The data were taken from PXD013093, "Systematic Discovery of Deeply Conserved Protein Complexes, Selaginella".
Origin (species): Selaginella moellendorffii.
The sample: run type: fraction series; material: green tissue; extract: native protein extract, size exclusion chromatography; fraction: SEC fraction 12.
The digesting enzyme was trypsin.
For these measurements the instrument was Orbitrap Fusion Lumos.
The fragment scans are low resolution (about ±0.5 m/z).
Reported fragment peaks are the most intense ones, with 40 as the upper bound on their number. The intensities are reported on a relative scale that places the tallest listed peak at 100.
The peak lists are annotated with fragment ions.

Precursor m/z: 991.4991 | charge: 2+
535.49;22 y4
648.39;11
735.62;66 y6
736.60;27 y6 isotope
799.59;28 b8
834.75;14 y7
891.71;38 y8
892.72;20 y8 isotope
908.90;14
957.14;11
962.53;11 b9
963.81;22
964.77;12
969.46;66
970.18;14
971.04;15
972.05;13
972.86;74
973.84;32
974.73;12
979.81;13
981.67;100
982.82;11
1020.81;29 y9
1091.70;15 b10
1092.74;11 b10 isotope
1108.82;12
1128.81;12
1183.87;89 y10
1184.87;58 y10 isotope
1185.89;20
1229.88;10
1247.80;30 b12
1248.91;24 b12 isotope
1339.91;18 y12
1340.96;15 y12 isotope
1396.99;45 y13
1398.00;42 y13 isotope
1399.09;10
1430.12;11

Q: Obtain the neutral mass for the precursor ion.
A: In daltons, 1980.984, from (m/z − 1.00728) × 2.

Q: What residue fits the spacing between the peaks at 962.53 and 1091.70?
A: A difference of 129.17 is observed; it matches glutamate (E), residue mass 129.04.

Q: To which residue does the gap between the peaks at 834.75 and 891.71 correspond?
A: The match is glycine (G): gap 56.96, residue mass 57.02.

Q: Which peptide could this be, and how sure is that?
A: {"VEDEIGGVYEGVSIFNVR": 0.99}